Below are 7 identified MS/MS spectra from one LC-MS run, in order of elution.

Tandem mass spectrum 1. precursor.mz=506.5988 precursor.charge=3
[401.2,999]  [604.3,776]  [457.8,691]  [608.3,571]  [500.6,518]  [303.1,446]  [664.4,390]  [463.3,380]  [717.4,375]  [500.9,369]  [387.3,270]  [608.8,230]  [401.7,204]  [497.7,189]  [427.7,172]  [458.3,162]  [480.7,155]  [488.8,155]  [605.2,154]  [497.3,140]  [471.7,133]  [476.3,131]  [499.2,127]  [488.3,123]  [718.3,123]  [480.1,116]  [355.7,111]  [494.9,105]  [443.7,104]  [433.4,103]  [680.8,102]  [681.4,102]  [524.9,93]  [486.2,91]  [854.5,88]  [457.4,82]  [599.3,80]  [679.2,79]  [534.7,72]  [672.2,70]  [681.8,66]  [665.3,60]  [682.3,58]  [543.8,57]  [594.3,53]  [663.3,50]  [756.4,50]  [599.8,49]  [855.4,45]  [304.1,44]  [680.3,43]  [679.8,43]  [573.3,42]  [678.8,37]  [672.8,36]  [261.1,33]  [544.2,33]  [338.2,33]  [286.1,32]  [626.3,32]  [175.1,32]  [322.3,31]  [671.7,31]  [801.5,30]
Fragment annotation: 175.1 (y1); 303.1 (y2); 401.2 (b5++); 427.7 (y7++); 433.4 (b2); 457.8 (b6++); 476.3 (a3); 486.2 (y4-NH3 or b3-H2O); 500.6 (p-H2O+++); 604.3 (y5); 605.2 (y5 isotope); 608.3 (b9++); 664.4 (b4); 665.3 (b4 isotope); 717.4 (y6); 718.3 (y6 isotope); 801.5 (b5); 854.5 (y7); 855.4 (y7 isotope)
Candidates:
  [+304.2071]-GAAC[+57.0215]HLTAEQR [99%]
Theoretical neutral mass: 1516.7741 Da; Backbone bonds with an ion: 6 of 10; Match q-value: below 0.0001; Taxon: Streptomyces formicae

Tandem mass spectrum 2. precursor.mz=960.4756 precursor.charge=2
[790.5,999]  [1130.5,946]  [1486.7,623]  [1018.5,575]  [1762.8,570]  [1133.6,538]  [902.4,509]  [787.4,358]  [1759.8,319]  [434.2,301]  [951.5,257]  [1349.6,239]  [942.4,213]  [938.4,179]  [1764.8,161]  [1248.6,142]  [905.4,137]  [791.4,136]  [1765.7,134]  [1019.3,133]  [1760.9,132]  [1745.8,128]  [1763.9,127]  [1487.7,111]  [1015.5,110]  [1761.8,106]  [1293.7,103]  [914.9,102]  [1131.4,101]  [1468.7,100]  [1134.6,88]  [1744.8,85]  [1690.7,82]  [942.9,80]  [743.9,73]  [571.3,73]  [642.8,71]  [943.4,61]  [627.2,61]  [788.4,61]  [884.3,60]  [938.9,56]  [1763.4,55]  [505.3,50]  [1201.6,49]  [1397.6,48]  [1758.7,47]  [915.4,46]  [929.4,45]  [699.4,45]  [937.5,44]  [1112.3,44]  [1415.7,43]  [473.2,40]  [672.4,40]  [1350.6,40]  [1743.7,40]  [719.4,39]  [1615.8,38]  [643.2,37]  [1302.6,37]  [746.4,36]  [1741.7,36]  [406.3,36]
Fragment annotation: 406.3 (a1); 434.2 (y3 or b1); 505.3 (y4); 571.3 (b2); 672.4 (b3); 719.4 (y6); 787.4 (b4); 788.4 (b4 isotope); 790.5 (y7); 791.4 (y7 isotope); 884.3 (b5-H2O); 902.4 (b5); 905.4 (y8); 951.5 (p-H2O++); 1015.5 (b6); 1018.5 (y9); 1019.3 (y9 isotope); 1130.5 (b7); 1131.4 (b7 isotope); 1133.6 (y10); 1134.6 (y10 isotope); 1201.6 (b8); 1248.6 (y11); 1302.6 (b9); 1349.6 (y12); 1350.6 (y12 isotope); 1397.6 (b10-H2O); 1415.7 (b10); 1468.7 (b11-H2O or y13-H2O); 1486.7 (y13); 1487.7 (y13 isotope); 1745.8 (b13)
Candidates:
  [+304.2071]-EHTDDIDATIAC[+57.0215]VR [99%]
Theoretical neutral mass: 1918.9379 Da; Backbone bonds with an ion: 11 of 13; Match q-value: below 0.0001; Taxon: Streptomyces formicae

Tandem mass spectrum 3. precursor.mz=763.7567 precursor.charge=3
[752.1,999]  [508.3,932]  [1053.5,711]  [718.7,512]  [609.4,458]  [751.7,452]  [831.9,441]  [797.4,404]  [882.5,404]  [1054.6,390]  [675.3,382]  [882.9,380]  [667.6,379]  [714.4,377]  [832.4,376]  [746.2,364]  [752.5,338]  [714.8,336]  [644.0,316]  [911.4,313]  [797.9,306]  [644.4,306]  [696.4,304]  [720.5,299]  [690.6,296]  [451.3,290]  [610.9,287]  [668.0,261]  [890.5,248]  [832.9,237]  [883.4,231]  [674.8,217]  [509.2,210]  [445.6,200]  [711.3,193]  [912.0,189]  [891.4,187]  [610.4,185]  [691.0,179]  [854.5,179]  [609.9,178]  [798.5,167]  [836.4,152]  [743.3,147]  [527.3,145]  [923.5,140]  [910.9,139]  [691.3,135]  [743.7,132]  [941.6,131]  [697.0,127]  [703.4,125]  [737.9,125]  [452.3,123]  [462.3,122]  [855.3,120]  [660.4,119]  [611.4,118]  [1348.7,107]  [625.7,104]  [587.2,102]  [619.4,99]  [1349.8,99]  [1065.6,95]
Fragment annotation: 451.3 (y1); 508.3 (y2); 509.2 (y2 isotope); 609.4 (y3); 609.9 (y10-H2O++); 675.3 (b11++); 696.4 (y4); 718.7 (b12++); 737.9 (b13-H2O++); 797.4 (y5); 797.9 (b14++); 831.9 (b15-H2O++); 854.5 (y6); 855.3 (y6 isotope); 882.5 (b16-H2O++); 890.5 (b7); 910.9 (b17-H2O++); 923.5 (y7-H2O); 941.6 (y7); 1053.5 (b8); 1054.6 (b8 isotope); 1348.7 (b11); 1349.8 (b11 isotope)
Candidates:
  [+304.2071]-AGDTVAAYPVVSGTSTGK[+304.2071] [99%]
Theoretical neutral mass: 2288.2509 Da; Backbone bonds with an ion: 9 of 17; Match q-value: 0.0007; Taxon: Streptomyces formicae

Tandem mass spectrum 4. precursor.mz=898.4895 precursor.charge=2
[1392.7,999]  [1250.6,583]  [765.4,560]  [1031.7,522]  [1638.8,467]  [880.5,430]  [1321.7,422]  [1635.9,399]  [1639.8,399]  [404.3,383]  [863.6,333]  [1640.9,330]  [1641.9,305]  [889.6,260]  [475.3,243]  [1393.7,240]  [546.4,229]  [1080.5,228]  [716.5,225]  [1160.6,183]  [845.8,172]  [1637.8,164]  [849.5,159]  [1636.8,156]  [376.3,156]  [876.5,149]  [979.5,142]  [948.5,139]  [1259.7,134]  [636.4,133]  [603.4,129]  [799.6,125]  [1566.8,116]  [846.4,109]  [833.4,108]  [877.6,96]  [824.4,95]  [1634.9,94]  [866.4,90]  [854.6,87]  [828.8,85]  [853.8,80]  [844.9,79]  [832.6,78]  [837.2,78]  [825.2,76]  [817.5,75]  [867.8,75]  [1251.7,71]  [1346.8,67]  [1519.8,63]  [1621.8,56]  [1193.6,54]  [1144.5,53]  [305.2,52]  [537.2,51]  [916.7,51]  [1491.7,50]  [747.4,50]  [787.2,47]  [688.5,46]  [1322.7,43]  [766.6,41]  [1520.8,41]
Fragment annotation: 376.3 (a1); 404.3 (b1); 475.3 (b2); 537.2 (y5); 546.4 (b3); 603.4 (b4); 636.4 (y6); 688.5 (a5); 716.5 (b5); 747.4 (y7-H2O); 765.4 (y7); 799.6 (b6-H2O); 817.5 (b6); 880.5 (y8); 889.6 (p-H2O++); 916.7 (b7); 979.5 (y9); 1031.7 (b8); 1080.5 (y10); 1160.6 (b9); 1193.6 (y11); 1250.6 (y12); 1251.7 (y12 isotope); 1259.7 (b10); 1321.7 (y13); 1322.7 (y13 isotope); 1346.8 (b11); 1392.7 (y14); 1393.7 (y14 isotope); 1621.8 (b14)
Candidates:
  [+304.2071]-VAAGLTVDEVSSSTR [99%]
Theoretical neutral mass: 1794.9648 Da; Backbone bonds with an ion: 12 of 14; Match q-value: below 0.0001; Taxon: Streptomyces formicae

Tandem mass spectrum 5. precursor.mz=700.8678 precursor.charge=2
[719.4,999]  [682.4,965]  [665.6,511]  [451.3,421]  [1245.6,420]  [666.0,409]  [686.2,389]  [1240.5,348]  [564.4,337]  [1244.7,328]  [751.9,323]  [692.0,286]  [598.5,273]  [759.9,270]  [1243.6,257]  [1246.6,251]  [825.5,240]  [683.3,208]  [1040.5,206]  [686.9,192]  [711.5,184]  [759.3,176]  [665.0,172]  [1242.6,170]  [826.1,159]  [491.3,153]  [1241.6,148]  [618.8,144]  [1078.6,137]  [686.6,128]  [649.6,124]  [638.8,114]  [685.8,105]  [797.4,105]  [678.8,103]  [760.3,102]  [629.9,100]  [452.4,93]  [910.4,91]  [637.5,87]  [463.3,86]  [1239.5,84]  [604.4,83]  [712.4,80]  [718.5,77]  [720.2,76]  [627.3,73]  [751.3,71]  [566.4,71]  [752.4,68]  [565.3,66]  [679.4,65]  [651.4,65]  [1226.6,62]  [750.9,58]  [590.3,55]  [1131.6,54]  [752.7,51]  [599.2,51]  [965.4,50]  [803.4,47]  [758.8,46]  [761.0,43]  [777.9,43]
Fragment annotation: 463.3 (a1); 491.3 (b1); 604.4 (b2); 682.4 (y5); 683.3 (y5 isotope); 692.0 (p-H2O++); 719.4 (b3); 797.4 (y6); 910.4 (y7); 1040.5 (b6); 1226.6 (b7)
Candidates:
  [+304.2071]-WIDTYGWR [99%]
Theoretical neutral mass: 1399.7209 Da; Backbone bonds with an ion: 5 of 7; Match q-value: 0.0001; Taxon: Streptomyces formicae

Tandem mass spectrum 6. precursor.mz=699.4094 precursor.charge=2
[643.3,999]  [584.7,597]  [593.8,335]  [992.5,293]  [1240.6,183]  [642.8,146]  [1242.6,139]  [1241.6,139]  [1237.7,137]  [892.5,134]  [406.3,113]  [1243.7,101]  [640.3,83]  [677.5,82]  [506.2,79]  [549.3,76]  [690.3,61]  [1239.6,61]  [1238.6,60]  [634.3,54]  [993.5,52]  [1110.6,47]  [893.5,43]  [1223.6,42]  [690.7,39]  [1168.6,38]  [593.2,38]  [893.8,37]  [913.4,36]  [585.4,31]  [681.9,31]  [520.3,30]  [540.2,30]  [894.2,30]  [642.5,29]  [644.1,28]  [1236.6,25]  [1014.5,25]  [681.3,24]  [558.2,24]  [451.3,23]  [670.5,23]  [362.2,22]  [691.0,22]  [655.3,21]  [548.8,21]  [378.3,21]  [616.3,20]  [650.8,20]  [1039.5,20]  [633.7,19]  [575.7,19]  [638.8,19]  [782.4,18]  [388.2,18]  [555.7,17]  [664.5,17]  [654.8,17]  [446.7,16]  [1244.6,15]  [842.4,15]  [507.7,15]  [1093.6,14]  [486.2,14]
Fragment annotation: 378.3 (a1); 406.3 (b1); 506.2 (y4); 616.3 (b3); 892.5 (b5); 893.5 (b5 isotope); 992.5 (y8); 993.5 (y8 isotope); 1110.6 (b7); 1223.6 (b8)
Candidates:
  [+304.2071]-TPLFEFALR [90%]
Theoretical neutral mass: 1396.8039 Da; Backbone bonds with an ion: 5 of 8; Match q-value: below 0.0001; Taxon: Streptomyces formicae

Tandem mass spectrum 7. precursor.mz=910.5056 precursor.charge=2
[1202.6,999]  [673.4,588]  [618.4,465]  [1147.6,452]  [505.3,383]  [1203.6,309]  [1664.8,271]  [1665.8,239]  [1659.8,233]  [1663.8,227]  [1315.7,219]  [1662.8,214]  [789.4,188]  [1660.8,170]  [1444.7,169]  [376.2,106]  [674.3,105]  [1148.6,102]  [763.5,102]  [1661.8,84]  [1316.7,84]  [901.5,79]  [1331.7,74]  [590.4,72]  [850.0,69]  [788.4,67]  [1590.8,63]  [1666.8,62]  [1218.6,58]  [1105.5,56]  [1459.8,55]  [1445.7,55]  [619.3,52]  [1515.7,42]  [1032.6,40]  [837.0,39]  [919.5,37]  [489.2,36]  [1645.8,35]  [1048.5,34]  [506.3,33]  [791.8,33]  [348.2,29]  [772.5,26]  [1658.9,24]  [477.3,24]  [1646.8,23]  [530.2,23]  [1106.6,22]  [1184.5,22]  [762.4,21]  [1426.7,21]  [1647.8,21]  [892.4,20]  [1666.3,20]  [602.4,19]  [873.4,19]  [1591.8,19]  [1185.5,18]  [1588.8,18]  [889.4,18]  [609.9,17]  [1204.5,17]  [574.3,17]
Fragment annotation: 348.2 (a1); 376.2 (b1); 477.3 (a2); 489.2 (y4); 505.3 (b2); 506.3 (b2 isotope); 590.4 (a3); 618.4 (b3); 619.3 (b3 isotope); 673.4 (y6); 674.3 (y6 isotope); 772.5 (b5); 788.4 (y7); 919.5 (b6); 1032.6 (b7); 1048.5 (y9); 1105.5 (y10); 1106.6 (y10 isotope); 1147.6 (b8); 1148.6 (b8 isotope); 1184.5 (y11-H2O); 1202.6 (y11); 1203.6 (y11 isotope); 1218.6 (b9); 1315.7 (y12); 1316.7 (y12 isotope); 1331.7 (b10); 1426.7 (y13-H2O); 1444.7 (y13); 1445.7 (y13 isotope); 1459.8 (b12); 1645.8 (b13); 1646.8 (b13 isotope)
Candidates:
  [+304.2071]-AELPGFLDAIGAWR [99%]
Theoretical neutral mass: 1818.9953 Da; Backbone bonds with an ion: 12 of 13; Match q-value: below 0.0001; Taxon: Streptomyces formicae

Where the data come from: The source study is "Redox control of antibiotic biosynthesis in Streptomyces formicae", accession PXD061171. Sample species: Streptomyces formicae. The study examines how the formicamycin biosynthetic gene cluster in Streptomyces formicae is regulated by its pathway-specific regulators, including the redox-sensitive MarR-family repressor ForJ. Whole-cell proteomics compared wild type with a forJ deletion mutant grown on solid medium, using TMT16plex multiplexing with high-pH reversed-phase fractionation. Recorded for this sample: material: whole-cell biomass; medium: SFM agar; time: 5 days growth. The proteins underwent trypsin digestion. The peptide ions were fragmented by CID; the mass spectrometer was Orbitrap Eclipse. MS2 resolution: low (0.5 m/z tolerance).